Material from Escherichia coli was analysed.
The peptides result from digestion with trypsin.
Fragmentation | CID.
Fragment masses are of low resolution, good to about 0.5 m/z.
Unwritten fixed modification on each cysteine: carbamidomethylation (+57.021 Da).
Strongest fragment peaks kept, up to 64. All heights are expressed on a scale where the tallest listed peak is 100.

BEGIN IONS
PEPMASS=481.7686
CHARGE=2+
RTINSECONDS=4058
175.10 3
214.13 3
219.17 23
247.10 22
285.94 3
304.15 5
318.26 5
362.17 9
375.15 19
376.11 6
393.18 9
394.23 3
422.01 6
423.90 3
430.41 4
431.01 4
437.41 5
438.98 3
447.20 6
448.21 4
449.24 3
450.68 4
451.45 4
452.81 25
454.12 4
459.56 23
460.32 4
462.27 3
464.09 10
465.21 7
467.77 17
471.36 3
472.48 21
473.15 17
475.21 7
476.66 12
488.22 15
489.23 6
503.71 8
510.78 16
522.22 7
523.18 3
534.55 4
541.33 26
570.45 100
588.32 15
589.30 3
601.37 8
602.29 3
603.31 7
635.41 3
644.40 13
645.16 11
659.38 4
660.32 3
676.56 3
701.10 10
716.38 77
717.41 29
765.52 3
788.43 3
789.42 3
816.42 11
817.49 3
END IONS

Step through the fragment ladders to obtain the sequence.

From precursor m/z 481.7686 and charge 2+, the neutral mass comes to 961.523 Da.

From the C-terminus, the y series, with water plus one proton (19.018) as its origin:
y1 175.10: +156.08 = R
y2 304.15: +129.05 = E
y3 375.15: +71.00 = A
y4 488.22: +113.07 = L/I
y5 601.37: +113.15 = L/I
y6 716.38: +115.01 = D
From the end of the y ladder to the whole peptide (MH+): 246.15 = a gap that fits D + M, or F + V, or M(+15.99) + V (order open)

The b ladder begins at 1.007 (a proton) and is read from the N-terminus:
b2 247.10: +246.09 = a gap that fits D + M, or F + V, or M(+15.99) + V (order open)
b3 362.17: +115.07 = D
b4 475.21: +113.04 = L/I
b5 588.32: +113.11 = L/I
b6 659.38: +71.06 = A
b7 788.43: +129.05 = E
What is left from the last b ion to MH+ less water: 156.09 = R

From these steps alone: <246.09>DLLAER. L = Leu or Ile.

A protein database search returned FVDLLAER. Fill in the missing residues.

FV weighs 246.137, for the gap of 246.09.
Total: 961.523 Da calculated, 961.523 Da from the precursor.

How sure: 99%
Assignments:
mz,ion
175.10,y1+
219.17,a2+
247.10,b2+
304.15,y2+
362.17,b3+
375.15,y3+
376.11,y3+ iso1
447.20,a4+
475.21,b4+
488.22,y4+
489.23,y4+ iso1
570.45,b5-H2O+
588.32,b5+
589.30,b5+ iso1
601.37,y5+
602.29,y5+ iso1
659.38,b6+
716.38,y6+
717.41,y6+ iso1
788.43,b7+